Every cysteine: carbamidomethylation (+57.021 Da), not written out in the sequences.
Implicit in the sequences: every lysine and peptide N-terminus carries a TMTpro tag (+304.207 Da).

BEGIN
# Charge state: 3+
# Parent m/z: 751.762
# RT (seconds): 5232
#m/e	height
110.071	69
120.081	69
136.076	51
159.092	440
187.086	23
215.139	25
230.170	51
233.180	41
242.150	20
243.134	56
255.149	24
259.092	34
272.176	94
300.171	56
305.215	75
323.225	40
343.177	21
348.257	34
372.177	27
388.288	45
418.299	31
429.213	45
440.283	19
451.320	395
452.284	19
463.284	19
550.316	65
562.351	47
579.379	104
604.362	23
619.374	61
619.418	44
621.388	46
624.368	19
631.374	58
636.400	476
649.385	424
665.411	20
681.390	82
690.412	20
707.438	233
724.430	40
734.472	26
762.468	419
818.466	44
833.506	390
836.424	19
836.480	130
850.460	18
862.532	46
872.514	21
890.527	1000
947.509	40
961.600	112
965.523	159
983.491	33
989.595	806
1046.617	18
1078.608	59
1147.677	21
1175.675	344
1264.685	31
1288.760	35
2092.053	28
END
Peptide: GTSVIAGVWLEEAGQK
Estimated probability: 0.99
Modified residues: only the fixed ones
Peaks accounted for:
890.527	b7
989.595	b8
636.400	y3
159.092	imm(W)
649.385	b4
762.468	b5
451.320	y1
833.506	b6
1175.675	b9
707.438	y4
965.523	y6
836.480	y5
961.600	a8
579.379	y2
272.176	WL-28 internal
305.215	tag ion
550.316	b3
619.374	y3-17
1078.608	y7
631.374	b4-18
300.171	WL internal
243.134	LE internal
562.351	y2-17
862.532	a7
621.388	a4
429.213	WLE internal
818.466	y5-18
947.509	y6-18
1288.760	b10
259.092	EE internal
1264.685	y8
372.177	LEE internal
734.472	a5
215.139	LE-28 internal
872.514	b7-18
1147.677	a9
343.177	GVW internal
242.150	IAG internal
690.412	y4-17
463.284	b2

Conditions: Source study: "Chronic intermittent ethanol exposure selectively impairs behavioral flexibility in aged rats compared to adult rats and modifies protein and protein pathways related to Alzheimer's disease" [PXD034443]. In terms of species, the sample is from Rattus norvegicus. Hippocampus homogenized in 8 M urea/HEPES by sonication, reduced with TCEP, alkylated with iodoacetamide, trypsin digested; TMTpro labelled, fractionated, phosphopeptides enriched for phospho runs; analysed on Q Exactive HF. Conditions of this sample: material: hippocampus; time: aged (70 weeks old at start); tmt mix: ethanol gavage and water gavage rats; fraction: 7. The proteins had been digested by trypsin. What were the spectra measured on? Q Exactive HF.